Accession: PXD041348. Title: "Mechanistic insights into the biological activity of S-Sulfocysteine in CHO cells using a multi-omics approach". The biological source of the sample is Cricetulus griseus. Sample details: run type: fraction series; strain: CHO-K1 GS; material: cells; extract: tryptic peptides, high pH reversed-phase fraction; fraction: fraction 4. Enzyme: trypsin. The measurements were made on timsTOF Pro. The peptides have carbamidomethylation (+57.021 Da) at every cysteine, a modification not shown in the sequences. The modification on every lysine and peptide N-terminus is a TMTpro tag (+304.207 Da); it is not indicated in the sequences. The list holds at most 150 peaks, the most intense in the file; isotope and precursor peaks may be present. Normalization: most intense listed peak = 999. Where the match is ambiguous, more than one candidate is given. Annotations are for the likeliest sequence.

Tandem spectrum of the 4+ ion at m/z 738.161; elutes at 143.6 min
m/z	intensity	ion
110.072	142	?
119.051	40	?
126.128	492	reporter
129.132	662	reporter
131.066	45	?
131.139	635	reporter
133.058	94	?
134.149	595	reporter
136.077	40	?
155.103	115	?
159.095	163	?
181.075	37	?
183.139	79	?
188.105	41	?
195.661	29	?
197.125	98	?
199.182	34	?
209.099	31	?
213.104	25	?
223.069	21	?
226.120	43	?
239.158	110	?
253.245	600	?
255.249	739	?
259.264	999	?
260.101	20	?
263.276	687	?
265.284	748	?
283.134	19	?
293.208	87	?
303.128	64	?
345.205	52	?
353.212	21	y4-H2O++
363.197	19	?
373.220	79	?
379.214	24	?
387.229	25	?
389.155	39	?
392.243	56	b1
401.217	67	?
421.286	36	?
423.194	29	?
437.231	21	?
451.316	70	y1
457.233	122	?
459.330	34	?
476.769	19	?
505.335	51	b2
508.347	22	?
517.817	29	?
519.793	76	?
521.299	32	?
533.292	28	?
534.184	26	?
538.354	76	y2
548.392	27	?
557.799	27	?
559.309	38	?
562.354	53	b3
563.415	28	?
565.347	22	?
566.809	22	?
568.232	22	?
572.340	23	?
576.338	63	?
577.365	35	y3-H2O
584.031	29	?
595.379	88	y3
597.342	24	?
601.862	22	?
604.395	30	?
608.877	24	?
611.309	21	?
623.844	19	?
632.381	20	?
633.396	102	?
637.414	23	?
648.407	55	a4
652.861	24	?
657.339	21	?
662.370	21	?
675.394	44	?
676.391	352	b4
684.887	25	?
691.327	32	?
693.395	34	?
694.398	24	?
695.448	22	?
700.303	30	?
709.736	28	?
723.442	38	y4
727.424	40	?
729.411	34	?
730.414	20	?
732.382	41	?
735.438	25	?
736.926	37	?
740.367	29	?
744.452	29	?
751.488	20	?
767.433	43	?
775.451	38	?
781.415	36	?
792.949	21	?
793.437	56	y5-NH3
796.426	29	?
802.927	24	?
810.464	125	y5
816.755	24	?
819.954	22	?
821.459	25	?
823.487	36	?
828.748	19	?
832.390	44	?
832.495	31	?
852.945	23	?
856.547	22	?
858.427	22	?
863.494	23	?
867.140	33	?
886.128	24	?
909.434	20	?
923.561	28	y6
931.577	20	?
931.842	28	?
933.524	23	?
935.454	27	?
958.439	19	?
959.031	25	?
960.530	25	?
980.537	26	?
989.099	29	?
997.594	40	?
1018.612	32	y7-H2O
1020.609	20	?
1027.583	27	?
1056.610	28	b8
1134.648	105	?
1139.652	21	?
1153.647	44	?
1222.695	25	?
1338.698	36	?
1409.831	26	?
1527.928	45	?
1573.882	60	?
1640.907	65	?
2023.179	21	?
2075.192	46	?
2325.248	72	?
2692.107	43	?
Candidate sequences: {"SIGNPPVSLLQQCTNILSQGSK": "strong"}
Calculated mass: 2948.6250 Da
Bonds covered: 11 of 21
Source protein: General vesicular transport factor p115 (Uso1, A0A8C2M263)
Position in protein: 466-487
Organism: Cricetulus griseus
Precursor neutral mass: 2948.615 Da
Peptide ends: one end was not made by the enzyme
Order not shown by the fragments: P5-S8, L9-I16